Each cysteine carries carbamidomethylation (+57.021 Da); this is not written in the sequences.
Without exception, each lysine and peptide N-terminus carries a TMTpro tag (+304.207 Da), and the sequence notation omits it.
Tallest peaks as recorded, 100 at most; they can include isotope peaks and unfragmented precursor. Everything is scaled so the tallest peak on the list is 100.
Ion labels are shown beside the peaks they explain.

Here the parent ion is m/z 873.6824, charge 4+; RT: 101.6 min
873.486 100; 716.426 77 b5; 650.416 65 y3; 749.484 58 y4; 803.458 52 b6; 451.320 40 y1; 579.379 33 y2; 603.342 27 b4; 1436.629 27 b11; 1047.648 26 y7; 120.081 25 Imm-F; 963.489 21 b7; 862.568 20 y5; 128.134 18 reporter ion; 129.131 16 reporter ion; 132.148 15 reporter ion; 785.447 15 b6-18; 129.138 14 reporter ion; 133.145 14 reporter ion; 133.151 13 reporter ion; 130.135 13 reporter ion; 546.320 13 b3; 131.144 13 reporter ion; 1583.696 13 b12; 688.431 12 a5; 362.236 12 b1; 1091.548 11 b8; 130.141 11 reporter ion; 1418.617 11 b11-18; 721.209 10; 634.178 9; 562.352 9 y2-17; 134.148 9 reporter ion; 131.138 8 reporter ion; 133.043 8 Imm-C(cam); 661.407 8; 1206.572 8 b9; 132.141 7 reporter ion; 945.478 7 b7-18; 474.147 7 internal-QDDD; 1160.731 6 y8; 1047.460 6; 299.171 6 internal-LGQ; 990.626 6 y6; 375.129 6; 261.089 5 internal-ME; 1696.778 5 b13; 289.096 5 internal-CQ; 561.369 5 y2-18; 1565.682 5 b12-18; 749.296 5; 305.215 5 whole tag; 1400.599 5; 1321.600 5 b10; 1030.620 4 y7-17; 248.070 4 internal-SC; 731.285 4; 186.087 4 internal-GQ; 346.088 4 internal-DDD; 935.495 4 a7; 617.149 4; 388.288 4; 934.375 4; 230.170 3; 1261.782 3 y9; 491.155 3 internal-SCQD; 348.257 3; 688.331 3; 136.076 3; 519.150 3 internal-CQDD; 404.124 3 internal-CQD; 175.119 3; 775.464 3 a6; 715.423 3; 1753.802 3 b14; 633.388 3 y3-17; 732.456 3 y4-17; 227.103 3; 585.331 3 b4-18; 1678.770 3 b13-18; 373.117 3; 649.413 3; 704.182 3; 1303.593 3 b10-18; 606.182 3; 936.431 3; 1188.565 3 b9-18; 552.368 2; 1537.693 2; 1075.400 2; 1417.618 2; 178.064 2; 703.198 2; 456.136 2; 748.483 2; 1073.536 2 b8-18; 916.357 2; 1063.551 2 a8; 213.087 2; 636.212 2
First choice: GPSGLSCQDDDFLGGMECTLGQIVAQK
P(correct): 99%
Elemental formula: C135[13C]14H241N35[15N]4O50S3 | Error: -0.7 ppm | Intensity explained: 79% | Bond coverage: 22 of 26 | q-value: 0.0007 | Precursor neutral mass: 3490.700 Da | Specificity: one end was not made by the enzyme | Order not fixed by the main ion series: P2-S3, G15-C18

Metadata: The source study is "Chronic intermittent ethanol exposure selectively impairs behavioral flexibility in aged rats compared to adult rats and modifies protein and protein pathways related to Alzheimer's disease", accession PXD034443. The sample originates from Rattus norvegicus. The sample: material: hippocampus; time: aged (70 weeks old at start); tmt mix: ethanol gavage and water gavage rats; fraction: 2. Digestion: trypsin. The data come from Q Exactive HF.